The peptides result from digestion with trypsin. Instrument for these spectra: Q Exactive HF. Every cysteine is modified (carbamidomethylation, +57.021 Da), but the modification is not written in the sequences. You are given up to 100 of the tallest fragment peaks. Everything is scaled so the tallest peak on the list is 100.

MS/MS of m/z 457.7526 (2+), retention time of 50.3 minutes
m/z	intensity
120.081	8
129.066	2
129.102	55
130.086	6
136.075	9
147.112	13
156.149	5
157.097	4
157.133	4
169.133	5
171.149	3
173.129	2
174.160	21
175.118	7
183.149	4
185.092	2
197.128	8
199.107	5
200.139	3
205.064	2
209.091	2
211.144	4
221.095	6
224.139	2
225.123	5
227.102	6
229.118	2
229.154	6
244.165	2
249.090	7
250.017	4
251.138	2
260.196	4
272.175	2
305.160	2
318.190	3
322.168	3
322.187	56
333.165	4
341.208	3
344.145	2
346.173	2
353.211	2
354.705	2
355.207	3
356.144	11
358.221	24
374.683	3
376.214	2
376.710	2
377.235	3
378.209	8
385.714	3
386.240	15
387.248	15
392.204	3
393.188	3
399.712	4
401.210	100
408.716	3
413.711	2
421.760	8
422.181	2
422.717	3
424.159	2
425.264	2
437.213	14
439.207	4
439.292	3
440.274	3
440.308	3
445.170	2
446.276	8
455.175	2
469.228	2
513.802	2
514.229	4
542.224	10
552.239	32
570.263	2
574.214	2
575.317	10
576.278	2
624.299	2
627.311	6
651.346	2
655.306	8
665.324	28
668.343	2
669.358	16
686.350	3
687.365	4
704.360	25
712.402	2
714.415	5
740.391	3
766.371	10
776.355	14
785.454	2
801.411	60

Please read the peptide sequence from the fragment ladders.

The 2+ precursor at m/z 457.7526 corresponds to a neutral mass of 913.491 Da.

Start at 19.018 (water plus a proton) and follow the y series from the C-terminus:
y1 147.112: +128.094 = K
y2 260.196: +113.084 = L/I
y3 446.276: +186.080 = W
y4 575.317: +129.041 = E
y5 704.360: +129.043 = E
y6 801.411: +97.051 = P
What is left from the last y ion to MH+: 113.09 = L/I

From a start of one proton (1.007), the b ions read from the N-terminal end:
b2 211.144: +210.137 = a gap that fits L/I + P (order open)
b4 469.228: +258.084 = tentatively E + E
b5 655.306: +186.078 = W
Delta (MH+ - H2O - last b): 241.18 = a gap that fits K + L/I (order open)

Spectrum assigned to IPEEWLK (calc. 913.491 Da). Telling L from I takes more than these masses.

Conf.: 0.99
Peak annotations: 401.21: y6++, 801.41: y6+, 129.10: y1-H2O+, 704.36: y5+, 147.11: y1+, 356.14: internal PEE, 575.32: y4+, 542.22: internal PEEW, 655.31: b5+, 446.28: y3+, 627.31: a5+, 130.09: y1-NH3+, 183.15: a2+, 211.14: b2+, 260.20: y2+, 392.20: y6-H2O++, 686.35: y5-H2O+, 445.17: internal EEW, 469.23: b4+